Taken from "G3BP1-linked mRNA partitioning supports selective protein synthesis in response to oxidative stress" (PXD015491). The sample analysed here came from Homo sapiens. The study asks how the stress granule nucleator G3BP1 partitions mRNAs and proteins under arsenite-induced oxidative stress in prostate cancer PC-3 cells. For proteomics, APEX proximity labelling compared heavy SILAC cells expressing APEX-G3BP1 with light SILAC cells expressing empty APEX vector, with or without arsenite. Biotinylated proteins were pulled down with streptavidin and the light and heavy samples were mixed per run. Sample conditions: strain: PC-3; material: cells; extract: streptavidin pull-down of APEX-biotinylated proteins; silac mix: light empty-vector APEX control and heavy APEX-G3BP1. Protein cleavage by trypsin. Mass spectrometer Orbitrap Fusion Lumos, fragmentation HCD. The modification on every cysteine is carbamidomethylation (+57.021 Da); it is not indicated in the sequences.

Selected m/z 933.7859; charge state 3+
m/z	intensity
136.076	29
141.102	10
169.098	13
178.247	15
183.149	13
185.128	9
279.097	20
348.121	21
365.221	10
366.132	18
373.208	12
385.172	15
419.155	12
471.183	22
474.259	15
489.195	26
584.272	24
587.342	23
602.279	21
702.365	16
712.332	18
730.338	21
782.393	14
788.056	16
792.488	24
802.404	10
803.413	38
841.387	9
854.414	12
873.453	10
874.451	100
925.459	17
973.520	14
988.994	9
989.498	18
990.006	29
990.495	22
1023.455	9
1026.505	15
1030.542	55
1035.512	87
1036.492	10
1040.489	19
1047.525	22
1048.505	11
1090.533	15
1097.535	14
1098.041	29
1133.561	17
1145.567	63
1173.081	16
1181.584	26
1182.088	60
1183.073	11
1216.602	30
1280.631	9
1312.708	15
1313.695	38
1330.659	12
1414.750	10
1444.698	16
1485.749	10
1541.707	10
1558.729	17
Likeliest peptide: SGTQDIQPGPLFNNNADGVATDITSTR(+10)
Confidence: very high
Molecular formula: C110[13C]6H185N31[15N]4O45
Theoretical neutral mass: 2798.3346 Da
Mass error: +0.4 ppm
Share of listed intensity explained: 50%
Cleavages seen: 17 of 26
Protein match: Zinc finger CCCH-type antiviral protein 1 (ZC3HAV1, Q7Z2W4)
Protein positions: 417-443
Species: Homo sapiens
Neutral mass: 2798.336 Da
Stretches of unproven order: S1-D5, P8-F12, S25-T26
Ion assignments:
m/z 874.451: y8
m/z 1035.512: y20 2+
m/z 1145.567: y11
m/z 1030.542: y10
m/z 803.413: y7
m/z 1216.602: y12
m/z 489.195: b5
m/z 584.272: b6-H2O
m/z 587.342: y5
m/z 471.183: b5-H2O
m/z 602.279: b6
m/z 730.338: b7
m/z 712.332: b7-H2O
m/z 1558.729: y15
m/z 1444.698: y14
m/z 702.365: y6
m/z 1090.533: y21-H2O 2+
m/z 474.259: y4
m/z 1026.505: y20-H2O 2+
m/z 973.520: y9
m/z 1330.659: y13
m/z 373.208: y3
m/z 1541.707: y15-NH3
m/z 365.221: int. PGPL
m/z 185.128: y1